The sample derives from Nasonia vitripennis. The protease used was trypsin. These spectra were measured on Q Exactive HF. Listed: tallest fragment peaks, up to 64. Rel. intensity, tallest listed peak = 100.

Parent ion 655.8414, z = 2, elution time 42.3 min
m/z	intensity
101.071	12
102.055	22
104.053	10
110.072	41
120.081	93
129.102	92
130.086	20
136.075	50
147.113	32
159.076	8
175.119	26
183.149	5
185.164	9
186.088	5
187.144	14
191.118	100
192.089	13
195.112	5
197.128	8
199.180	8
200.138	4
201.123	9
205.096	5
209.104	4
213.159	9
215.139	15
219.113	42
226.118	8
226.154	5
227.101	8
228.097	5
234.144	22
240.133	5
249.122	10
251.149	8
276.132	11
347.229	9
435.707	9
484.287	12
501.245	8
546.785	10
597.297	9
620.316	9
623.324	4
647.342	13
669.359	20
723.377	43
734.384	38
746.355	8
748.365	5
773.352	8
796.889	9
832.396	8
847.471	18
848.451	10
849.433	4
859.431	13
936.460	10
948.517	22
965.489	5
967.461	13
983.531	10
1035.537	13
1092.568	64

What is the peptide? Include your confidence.
1. AFGSTLSYHISK	almost certain, 99%

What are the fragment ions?
110.072 immonium H | 120.081 immonium F | 129.102 y1-H2O | 130.086 y1-NH3 | 136.075 immonium Y | 147.113 y1 | 187.144 internal TL-CO | 191.118 a2 | 197.128 internal TL-H2O | 201.123 internal LS | 205.096 internal FG | 215.139 internal TL | 219.113 b2 | 234.144 y2 | 251.149 internal HI | 276.132 b3 | 347.229 y3 | 484.287 y4 | 501.245 internal LSYH | 546.785 y10++ | 620.316 y11++ | 647.342 y5 | 734.384 y6 | 847.471 y7 | 948.517 y8 | 1035.537 y9 | 1092.568 y10

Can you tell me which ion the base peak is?
The peak at m/z 191.118 is the ion a2, which here means the first 2 residues (AF), charge 1+, minus CO.

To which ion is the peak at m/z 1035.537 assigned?
m/z: 1035.537 | Ion: y9 | Description: the last 9 residues (STLSYHISK), charge 1+

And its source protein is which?
glutamate synthase (NADH) (A0A7M7QRP9), residues 1299 to 1310 (not unique: other genes encoding it, 2).